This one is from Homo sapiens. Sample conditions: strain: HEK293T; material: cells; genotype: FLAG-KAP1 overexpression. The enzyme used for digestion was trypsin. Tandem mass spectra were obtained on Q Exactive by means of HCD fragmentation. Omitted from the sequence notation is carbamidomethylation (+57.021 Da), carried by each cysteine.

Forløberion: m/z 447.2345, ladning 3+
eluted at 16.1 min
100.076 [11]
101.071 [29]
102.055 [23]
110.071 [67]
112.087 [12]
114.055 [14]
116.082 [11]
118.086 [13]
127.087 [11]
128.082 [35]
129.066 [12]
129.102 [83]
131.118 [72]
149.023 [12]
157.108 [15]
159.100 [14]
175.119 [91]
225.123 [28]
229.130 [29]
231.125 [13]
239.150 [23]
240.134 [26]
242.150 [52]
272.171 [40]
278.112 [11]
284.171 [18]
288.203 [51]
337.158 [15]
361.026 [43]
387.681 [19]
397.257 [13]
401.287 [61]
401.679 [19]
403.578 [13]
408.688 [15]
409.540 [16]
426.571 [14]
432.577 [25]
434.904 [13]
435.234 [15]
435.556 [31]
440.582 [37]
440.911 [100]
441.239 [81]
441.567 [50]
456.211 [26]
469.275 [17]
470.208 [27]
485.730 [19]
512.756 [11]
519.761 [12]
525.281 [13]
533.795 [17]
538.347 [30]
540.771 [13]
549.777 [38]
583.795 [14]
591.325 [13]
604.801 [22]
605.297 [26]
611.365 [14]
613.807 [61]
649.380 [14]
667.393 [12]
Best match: unknown